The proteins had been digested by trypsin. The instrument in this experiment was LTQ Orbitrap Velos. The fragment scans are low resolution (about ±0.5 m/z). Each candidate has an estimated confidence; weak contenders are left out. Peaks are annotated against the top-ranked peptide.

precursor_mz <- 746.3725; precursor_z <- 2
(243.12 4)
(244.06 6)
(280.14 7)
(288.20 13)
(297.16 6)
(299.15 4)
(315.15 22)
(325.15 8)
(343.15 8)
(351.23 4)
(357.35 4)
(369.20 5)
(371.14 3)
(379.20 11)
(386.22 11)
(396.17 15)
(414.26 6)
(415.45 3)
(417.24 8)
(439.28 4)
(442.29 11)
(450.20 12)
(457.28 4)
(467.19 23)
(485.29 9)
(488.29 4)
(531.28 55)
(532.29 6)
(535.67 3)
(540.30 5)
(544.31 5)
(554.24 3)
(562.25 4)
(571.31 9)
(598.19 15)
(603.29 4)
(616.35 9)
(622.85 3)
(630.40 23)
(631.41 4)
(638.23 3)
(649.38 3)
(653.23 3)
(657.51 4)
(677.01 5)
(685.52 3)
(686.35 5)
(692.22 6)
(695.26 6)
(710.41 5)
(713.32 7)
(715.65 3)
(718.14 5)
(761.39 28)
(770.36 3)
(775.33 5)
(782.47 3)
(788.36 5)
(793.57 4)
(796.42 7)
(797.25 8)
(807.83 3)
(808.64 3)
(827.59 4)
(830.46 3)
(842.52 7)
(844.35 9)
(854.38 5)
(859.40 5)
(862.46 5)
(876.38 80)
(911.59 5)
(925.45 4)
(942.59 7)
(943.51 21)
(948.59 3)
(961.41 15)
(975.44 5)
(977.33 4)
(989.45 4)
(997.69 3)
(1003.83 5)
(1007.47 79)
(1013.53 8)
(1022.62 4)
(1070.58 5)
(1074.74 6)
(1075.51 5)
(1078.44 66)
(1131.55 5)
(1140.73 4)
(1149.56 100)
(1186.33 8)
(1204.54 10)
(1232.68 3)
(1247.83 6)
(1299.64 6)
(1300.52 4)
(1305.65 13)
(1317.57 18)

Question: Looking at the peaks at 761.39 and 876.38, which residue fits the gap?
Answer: The residue matching the gap of 114.99 is aspartate (D), residue mass 115.03.

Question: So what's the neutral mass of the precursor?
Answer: 1490.730 Da, where the mass equals 2 times (m/z − 1.00728).

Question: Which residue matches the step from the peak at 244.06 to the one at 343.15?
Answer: A residue mass of 99.07, that of valine (V), matches the observed gap of 99.09.

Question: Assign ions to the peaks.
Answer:
| m/z | ion |
|---|---|
| 288.20 | y2 +IR |
| 417.24 | y3 +E |
| 531.28 | y4 +N |
| 630.40 | y5 +V |
| 761.39 | y6 +M |
| 876.38 | y7 +D |
| 1007.47 | y8 +M |
| 1078.44 | y9 +A |
| 1149.56 | y10 +A |
| 1305.65 | y12 +GV |
| 244.06 | b3 +SVG |
| 343.15 | b4 +V |
| 414.26 | b5 +A |
| 485.29 | b6 +A |
| 616.35 | b7 +M |
| 862.46 | b9 +DM |
| 961.41 | b10 +V |
| 1075.51 | b11 +N |
| 1204.54 | b12 +E |
| 1317.57 | b13 +I |
| 859.40 | y7-NH3 |
| 989.45 | y8-H2O |
| 1131.55 | y10-H2O |
| 325.15 | b4-H2O |
| 396.17 | b5-H2O |
| 467.19 | b6-H2O |
| 713.32 | b8-H2O |
| 844.35 | b9-H2O |
| 943.51 | b10-H2O |
| 1299.64 | b13-H2O |
| 315.15 | a4 |
| 386.22 | a5 |
| 457.28 | a6 |
| 532.29 | y4 iso1 |
| 631.41 | y5 iso1 |

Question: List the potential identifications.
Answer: SVGVAAMDMVNEIR
Conf.: 0.99